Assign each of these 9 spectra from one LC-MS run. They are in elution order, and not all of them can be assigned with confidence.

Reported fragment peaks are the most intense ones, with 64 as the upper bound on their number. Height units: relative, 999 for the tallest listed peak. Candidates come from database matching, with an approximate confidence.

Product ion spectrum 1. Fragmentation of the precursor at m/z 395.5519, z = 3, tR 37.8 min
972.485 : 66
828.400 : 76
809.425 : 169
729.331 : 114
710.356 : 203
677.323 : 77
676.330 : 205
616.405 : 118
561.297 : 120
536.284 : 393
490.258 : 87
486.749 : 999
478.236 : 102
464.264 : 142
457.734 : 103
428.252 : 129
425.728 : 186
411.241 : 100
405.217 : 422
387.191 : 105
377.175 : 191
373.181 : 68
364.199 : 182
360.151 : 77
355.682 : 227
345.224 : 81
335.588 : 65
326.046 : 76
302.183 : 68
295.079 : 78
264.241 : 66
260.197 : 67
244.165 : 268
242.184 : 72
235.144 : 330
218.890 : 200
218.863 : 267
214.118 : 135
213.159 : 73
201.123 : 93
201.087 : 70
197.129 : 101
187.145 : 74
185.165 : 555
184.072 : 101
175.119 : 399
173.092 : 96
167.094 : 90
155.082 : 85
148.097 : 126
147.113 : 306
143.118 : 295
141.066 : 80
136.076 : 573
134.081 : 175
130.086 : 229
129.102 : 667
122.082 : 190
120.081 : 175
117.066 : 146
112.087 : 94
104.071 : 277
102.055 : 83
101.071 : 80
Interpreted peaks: 147.113 y(1) +K | 244.165 y(2) +P | 710.356 y(6) | 355.682 y(6)++ | 809.425 y(7) +V | 405.217 y(7)++ | 972.485 y(8) +Y | 486.749 y(8)++ | 536.284 y(9)++ +V | 213.159 b(2) +LV | 129.102 y(1)-H2O | 130.086 y(1)-NH3 | 478.236 y(8)-NH3++ | 185.165 a(2) | 136.076 Y immonium
Sequence: LVYVH[Carbamidomethyl]TNGPK
Assignment confidence: 0.70

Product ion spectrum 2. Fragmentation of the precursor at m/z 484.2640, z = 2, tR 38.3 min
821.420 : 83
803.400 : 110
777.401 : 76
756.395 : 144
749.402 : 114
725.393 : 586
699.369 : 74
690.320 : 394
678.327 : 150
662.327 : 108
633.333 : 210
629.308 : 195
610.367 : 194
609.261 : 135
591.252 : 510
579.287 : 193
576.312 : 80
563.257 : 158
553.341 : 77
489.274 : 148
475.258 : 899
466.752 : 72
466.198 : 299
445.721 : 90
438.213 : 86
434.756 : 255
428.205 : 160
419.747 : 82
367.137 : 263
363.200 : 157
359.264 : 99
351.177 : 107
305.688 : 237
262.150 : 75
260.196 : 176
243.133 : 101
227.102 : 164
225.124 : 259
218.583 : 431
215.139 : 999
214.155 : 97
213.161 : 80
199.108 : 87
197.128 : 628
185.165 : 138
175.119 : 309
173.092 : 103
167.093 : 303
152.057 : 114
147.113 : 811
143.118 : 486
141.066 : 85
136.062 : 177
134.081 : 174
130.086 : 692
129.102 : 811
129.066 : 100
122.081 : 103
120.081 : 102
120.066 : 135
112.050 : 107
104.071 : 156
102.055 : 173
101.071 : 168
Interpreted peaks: 147.113 y(1) +K | 260.196 y(2) +L | 359.264 y(3) +V | 553.341 y(4) +H[Carbamidomethyl] | 610.367 y(5) +G | 305.688 y(5)++ | 725.393 y(6) +D | 363.200 y(6)++ | 419.747 y(7)++ +L | 243.133 b(2) +EL | 609.261 b(5) +DGH[Carbamidomethyl] | 821.420 b(7) +VL | 129.102 y(1)-H2O | 130.086 y(1)-NH3 | 225.124 b(2)-H2O | 591.252 b(5)-H2O | 690.320 b(6)-H2O | 803.400 b(7)-H2O | 102.055 a(1) | 215.139 a(2) | 475.258 prec-H2O++ | 185.165 int. VL-CO | 213.161 int. VL | 351.177 int. GH[Carbamidomethyl]V | 367.137 int. DGH[Carbamidomethyl]
Sequence: ELDGH[Carbamidomethyl]VLK
Assignment confidence: 0.75

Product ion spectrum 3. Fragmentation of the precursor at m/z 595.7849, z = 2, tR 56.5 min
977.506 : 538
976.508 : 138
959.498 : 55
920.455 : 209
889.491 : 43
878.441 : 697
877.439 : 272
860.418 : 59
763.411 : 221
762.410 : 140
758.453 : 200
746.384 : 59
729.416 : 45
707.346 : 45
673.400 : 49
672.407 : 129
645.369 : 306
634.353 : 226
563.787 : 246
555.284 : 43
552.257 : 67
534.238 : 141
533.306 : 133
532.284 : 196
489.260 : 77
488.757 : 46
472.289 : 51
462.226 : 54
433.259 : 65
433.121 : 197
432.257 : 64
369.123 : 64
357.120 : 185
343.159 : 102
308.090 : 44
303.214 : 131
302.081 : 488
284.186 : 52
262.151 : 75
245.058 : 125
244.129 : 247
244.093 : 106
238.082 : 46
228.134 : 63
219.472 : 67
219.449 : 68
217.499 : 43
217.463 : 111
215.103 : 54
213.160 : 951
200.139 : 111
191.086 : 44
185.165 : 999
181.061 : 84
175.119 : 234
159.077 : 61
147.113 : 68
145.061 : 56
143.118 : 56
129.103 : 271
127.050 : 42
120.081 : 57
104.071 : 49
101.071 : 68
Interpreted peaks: 147.113 y(1) +K | 303.214 y(2) +R | 532.284 y(4) +ND | 645.369 y(5) +L | 758.453 y(6) +L | 889.491 y(7) +M | 245.058 b(2) +M[Oxidation]N[Ammonia-loss] | 302.081 b(3) +G | 433.121 b(4) +M | 129.103 y(1)-H2O | 181.061 b(2)-CH4SO | 238.082 b(3)-CH4SO | 369.123 b(4)-CH4SO | 563.787 prec-CH4SO++
Sequence: M[Oxidation]N[Ammonia-loss]GMLLNDRK
Assignment confidence: 0.75

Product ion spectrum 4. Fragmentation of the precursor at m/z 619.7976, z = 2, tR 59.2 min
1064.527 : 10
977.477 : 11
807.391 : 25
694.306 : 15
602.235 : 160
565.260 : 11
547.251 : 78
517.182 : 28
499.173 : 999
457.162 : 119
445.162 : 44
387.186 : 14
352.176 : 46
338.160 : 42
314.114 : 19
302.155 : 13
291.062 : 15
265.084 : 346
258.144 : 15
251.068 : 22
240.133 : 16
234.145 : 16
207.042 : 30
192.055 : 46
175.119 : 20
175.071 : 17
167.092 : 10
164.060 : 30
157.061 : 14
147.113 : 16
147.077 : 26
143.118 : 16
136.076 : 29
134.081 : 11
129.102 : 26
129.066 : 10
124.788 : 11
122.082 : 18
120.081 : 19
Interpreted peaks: 147.113 y(1) +K | 234.145 y(2) +S | 565.260 y(4) +W[Oxidation]E | 694.306 y(5) +E | 807.391 y(6) +L | 1064.527 y(9) +SGL | 175.071 b(2) +SS | 129.102 y(1)-H2O | 547.251 y(4)-H2O | 157.061 b(2)-H2O | 147.077 a(2)
Sequence: SSSGLLEW[Oxidation]ESK
Assignment confidence: 0.40

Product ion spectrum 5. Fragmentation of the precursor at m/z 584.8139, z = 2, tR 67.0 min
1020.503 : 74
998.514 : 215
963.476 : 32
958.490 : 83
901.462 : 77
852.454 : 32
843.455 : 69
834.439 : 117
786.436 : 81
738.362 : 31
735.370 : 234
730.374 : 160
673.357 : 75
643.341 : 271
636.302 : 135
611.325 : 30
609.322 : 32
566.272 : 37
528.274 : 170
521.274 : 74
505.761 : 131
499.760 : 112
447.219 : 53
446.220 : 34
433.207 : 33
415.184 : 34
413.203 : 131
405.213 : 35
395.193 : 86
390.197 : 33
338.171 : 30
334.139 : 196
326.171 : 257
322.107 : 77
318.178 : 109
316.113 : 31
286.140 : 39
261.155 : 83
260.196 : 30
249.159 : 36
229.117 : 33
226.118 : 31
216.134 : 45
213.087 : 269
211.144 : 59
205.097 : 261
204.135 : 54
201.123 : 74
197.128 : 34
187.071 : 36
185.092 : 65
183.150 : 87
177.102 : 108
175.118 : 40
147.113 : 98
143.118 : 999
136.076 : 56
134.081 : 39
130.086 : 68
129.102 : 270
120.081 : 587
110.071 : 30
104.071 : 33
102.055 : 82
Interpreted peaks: 147.113 y(1) +K | 261.155 y(2) +N | 447.219 y(3) +E[Carbamidomethyl] | 643.341 y(5) +PV | 730.374 y(6) +S | 843.455 y(7) +L | 958.490 y(8) +D | 528.274 y(9)++ +P | 211.144 b(2) +LP | 326.171 b(3) +D | 129.102 y(1)-H2O | 130.086 y(1)-NH3 | 183.150 a(2) | 413.203 int. PDLS | 609.322 int. PDLSPV
Sequence: LPDLSPVE[Carbamidomethyl]NK
Assignment confidence: 0.70

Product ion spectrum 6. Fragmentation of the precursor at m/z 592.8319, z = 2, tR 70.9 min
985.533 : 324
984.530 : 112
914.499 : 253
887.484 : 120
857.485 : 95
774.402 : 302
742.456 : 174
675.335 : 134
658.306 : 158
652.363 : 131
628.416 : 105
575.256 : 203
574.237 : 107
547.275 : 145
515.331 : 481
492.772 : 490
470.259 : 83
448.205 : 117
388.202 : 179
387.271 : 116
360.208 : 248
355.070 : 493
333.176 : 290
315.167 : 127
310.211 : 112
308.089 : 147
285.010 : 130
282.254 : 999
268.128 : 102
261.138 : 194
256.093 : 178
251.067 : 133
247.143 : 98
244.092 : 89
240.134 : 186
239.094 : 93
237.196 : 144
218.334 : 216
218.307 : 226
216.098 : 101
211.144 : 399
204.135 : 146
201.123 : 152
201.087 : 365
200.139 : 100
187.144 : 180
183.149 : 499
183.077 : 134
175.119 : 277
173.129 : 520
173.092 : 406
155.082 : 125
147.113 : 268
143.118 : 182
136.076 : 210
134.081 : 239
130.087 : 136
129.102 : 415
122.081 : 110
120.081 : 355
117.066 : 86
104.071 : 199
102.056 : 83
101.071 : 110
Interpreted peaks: 147.113 y(1) +K | 333.176 y(2) +E[Carbamidomethyl] | 448.205 y(3) +D | 547.275 y(4) +V | 675.335 y(5) +Q | 774.402 y(6) +V | 887.484 y(7) +L | 984.530 y(8) +P | 492.772 y(8)++ | 201.123 b(2) +SL | 129.102 y(1)-H2O | 130.087 y(1)-NH3 | 315.167 y(2)-H2O | 658.306 y(5)-NH3 | 173.129 a(2) | 310.211 int. PLV | 652.363 int. PLVQVD | 101.071 Q immonium
Sequence: SLPLVQVDE[Carbamidomethyl]K
Assignment confidence: 0.75

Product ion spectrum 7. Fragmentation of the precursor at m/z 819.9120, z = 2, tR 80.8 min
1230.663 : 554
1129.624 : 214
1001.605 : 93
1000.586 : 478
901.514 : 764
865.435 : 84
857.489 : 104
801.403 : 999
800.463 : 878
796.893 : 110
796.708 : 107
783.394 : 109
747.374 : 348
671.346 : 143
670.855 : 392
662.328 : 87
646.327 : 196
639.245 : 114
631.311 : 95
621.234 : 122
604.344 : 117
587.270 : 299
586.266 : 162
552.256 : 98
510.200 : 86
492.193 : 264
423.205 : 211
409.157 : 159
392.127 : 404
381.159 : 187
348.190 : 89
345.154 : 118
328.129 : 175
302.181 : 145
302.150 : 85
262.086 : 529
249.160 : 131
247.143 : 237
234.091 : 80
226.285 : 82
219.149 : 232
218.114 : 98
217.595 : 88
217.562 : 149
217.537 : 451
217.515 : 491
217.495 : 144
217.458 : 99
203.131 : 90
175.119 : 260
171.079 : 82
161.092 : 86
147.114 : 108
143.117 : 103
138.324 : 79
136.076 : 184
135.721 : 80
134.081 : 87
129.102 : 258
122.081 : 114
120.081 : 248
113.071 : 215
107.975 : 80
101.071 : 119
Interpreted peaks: 175.119 y(1) +R | 604.344 y(6) | 800.463 y(8) +PV | 901.514 y(9) +T | 1000.586 y(10) +V | 1129.624 y(11) +E | 1230.663 y(12) +T | 262.086 b(2) +[Carbamidomethyl]-M[Oxidation]G | 409.157 b(3) +F | 510.200 b(4) +T | 639.245 b(5) +E | 345.154 b(3)-CH4SO | 492.193 b(4)-H2O | 621.234 b(5)-H2O | 234.091 a(2) | 381.159 a(3) | 120.081 F immonium
Sequence: [Carbamidomethyl]-M[Oxidation]GFTEVTPVTGASLR
Assignment confidence: 0.70

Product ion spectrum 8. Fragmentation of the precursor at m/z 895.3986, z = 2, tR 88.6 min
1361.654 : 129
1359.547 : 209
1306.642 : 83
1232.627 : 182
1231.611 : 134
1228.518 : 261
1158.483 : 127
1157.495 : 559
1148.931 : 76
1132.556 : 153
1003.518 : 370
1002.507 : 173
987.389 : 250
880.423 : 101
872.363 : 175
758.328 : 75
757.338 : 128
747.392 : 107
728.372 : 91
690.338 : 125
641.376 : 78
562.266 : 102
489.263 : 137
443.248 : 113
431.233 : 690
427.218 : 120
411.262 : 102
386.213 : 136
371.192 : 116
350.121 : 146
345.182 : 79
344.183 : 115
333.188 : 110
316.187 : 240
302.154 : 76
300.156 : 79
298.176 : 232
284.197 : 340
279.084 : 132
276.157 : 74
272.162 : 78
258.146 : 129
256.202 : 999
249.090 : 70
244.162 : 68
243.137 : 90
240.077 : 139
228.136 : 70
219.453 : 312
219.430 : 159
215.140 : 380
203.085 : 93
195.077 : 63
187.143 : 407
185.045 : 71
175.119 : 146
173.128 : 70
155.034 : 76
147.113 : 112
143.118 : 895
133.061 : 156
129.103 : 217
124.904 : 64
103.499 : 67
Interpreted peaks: 175.119 y(1) +R | 333.188 y(3) +SA | 757.338 y(6) +C[Carbamidomethyl]YT | 872.363 y(7) +D | 987.389 y(8) +D | 1157.495 y(10) +GI | 1228.518 y(11) +A | 1359.547 y(12) +M | 284.197 b(2) +[Carbamidomethyl]-LL | 431.233 b(3) +M[Oxidation] | 562.266 b(4) +M | 690.338 b(6) +AG | 143.118 a(1) | 256.202 a(2) | 203.085 int. MA | 279.084 int. M[Oxidation]M | 350.121 int. M[Oxidation]MA
Sequence: [Carbamidomethyl]-LLM[Oxidation]MAGIDDC[Carbamidomethyl]YTSAR
Assignment confidence: 0.75

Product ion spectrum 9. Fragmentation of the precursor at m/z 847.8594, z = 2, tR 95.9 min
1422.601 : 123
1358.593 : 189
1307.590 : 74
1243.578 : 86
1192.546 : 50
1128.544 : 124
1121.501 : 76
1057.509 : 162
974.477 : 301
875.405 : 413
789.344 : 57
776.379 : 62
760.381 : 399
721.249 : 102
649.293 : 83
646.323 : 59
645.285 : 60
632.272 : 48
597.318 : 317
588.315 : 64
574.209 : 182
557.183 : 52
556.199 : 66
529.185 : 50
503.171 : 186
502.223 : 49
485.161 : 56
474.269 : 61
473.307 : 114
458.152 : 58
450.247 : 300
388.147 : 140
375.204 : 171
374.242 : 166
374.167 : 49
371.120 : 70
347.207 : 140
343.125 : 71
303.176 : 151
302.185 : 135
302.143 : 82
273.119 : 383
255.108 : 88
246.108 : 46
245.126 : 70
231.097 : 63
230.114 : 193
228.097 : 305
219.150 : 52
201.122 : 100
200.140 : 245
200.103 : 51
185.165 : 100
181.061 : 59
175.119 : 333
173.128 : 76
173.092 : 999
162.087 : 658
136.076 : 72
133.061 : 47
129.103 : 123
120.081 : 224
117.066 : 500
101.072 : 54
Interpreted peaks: 175.119 y(1) +R | 303.176 y(2) +Q | 450.247 y(3) +F | 597.318 y(4) +F | 760.381 y(5) +Y | 875.405 y(6) +D | 974.477 y(7) +V | 1121.501 y(8) +M[Oxidation] | 1192.546 y(9) +A | 1307.590 y(10) +D | 1422.601 y(11) +D | 273.119 b(2) +[Carbamidomethyl]-SQ | 388.147 b(3) +D | 503.171 b(4) +D | 574.209 b(5) +A | 721.249 b(6) +M[Oxidation] | 1057.509 y(8)-CH4SO | 1128.544 y(9)-CH4SO | 1243.578 y(10)-CH4SO | 645.285 y(10)-H2O++ | 255.108 b(2)-H2O | 371.120 b(3)-NH3 | 485.161 b(4)-H2O | 556.199 b(5)-H2O | 557.183 b(5)-NH3 | 117.066 a(1) | 245.126 a(2) | 101.072 Q immonium | 120.081 F immonium | 136.076 Y immonium
Sequence: [Carbamidomethyl]-SQDDAM[Oxidation]VDYFFQR
Assignment confidence: 0.65

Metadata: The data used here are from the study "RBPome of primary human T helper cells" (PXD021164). Organism of origin: Homo sapiens. The sample: material: CD4+ T helper cells (TH0 culture); treatment: UV crosslinking; extract: oligo-dT RNA interactome capture eluate, RNase treated. The digesting enzyme was trypsin. Fragment spectra were generated by HCD and measured on Q Exactive HF.